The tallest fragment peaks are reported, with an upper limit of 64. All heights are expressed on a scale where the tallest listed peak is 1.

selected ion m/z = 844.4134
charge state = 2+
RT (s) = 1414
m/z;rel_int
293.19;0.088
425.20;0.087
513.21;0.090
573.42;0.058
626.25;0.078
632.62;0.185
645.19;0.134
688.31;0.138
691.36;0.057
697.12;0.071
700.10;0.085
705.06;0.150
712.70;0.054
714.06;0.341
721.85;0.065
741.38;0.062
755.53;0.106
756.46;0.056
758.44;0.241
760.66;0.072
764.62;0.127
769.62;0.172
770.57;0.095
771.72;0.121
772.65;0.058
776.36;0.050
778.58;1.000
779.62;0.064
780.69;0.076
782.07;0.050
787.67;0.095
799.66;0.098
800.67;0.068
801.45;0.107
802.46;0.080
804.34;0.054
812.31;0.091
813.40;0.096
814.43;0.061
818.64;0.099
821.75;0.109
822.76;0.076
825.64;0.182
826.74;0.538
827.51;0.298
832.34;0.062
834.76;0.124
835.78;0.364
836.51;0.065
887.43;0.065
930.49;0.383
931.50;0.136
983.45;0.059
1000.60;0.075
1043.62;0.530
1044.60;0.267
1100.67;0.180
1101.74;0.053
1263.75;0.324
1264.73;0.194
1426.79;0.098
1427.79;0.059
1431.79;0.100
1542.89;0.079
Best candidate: KQTSKDLELGYYEN
Match confidence: 99%
Modifications: none | Chemical formula: C74H114N18O27 | Error: +1.3 ppm | Matched intensity: 58% | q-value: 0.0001 | Source protein: Probable malate:quinone oxidoreductase 2 (mqo2, P65424) | Protein positions: 485-498 | Taxon: Staphylococcus aureus
Ion assignments: b13++ at 778.58; b9 at 1043.62; b8 at 930.49; prec-H2O++ at 835.78; b12++ at 714.06; b11 at 1263.75; b9 isotope at 1044.60; y6 at 758.44; b11 isotope at 1264.73; b11++ at 632.62; b10 at 1100.67; b6 at 688.31; b8 isotope at 931.50; y5 at 645.19; b7 at 801.45; y12 at 1431.79; b12 at 1426.79; y3 at 425.20; y13-NH3 at 1542.89; y13++ at 780.69; y8 at 1000.60; y7 at 887.43; y6-NH3 at 741.38; b12 isotope at 1427.79; y8-NH3 at 983.45; b5 at 573.42; b10 isotope at 1101.74

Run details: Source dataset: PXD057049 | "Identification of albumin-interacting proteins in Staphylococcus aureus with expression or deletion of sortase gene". The origin of the sample is Staphylococcus aureus. For digestion, trypsin was used. Note that the data were acquired on LTQ Orbitrap Elite with CID fragmentation. Fragments were measured at unit resolution, so match them within 0.5 m/z.